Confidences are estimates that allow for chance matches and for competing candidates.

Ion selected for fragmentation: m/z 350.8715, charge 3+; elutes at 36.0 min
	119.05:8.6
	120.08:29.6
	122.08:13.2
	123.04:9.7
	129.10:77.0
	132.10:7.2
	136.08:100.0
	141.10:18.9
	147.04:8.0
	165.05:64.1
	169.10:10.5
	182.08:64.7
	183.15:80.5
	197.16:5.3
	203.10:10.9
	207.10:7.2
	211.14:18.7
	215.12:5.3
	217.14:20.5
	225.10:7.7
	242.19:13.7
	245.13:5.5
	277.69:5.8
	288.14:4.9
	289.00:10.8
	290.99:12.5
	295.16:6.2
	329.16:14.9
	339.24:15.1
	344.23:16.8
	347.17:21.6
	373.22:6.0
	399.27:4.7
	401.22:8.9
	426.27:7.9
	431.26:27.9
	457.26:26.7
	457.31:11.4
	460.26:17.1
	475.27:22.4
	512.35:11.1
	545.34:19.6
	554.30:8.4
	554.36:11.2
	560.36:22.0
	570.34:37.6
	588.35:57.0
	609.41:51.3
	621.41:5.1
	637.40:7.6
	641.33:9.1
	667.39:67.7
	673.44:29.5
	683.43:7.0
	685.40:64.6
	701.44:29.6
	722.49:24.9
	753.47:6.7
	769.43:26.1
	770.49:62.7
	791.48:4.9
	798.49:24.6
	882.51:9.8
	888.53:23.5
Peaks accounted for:
182.08,y1
295.16,y2
554.30,y4
641.33,y5
769.43,y6
882.51,y7
169.10,b2
141.10,a2
136.08,Imm-Y
Leading candidate: APLKSKMIY
ID confidence: 0.95
Calculated mass: 1049.5943 Da | Error: -1.6 ppm | Observed mass: 1049.593 Da | Order not fixed by the main ion series: A1-P2, K6-M7

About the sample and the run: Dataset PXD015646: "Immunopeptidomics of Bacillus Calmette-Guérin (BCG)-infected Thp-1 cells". Sample details: organism: Homo sapiens infected with Mycobacterium bovis BCG; strain: THP-1; material: macrophage-like cells (PMA-differentiated); treatment: infection with BCG-GFP; extract: HLA class I-bound peptides (W6/32 immunoprecipitation); fraction: pooled odd HPLC fractions. Digestion enzyme: none used. The instrument in this experiment was Orbitrap Fusion Lumos.